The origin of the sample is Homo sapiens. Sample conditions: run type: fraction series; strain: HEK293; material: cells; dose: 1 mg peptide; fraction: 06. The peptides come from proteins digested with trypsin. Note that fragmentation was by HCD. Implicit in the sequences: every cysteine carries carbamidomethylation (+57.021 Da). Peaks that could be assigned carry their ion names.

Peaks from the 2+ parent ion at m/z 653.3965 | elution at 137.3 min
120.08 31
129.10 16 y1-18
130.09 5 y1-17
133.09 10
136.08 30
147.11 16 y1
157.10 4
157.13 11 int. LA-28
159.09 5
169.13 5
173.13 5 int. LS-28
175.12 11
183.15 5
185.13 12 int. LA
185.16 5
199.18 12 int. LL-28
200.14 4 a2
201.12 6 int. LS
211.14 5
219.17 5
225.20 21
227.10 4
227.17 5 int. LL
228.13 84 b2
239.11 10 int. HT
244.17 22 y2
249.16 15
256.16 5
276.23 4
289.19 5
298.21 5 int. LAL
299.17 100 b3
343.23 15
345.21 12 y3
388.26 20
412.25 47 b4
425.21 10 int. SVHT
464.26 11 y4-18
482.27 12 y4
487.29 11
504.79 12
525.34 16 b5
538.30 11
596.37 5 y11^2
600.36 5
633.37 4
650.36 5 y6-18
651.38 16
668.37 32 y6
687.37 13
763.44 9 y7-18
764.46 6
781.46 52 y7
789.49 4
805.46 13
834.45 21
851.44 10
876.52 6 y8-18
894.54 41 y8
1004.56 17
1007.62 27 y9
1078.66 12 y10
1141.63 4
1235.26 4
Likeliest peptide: [Carbamyl]-ALALLLSVHTPK
P(correct): 99%
Calculated mass: 1304.7816 Da; Error: -2.4 ppm; Intensity explained: 63%; Source protein: Ubiquitin carboxyl-terminal hydrolase 34 (USP34, Q70CQ2); Location: 3295-3306; Species: Homo sapiens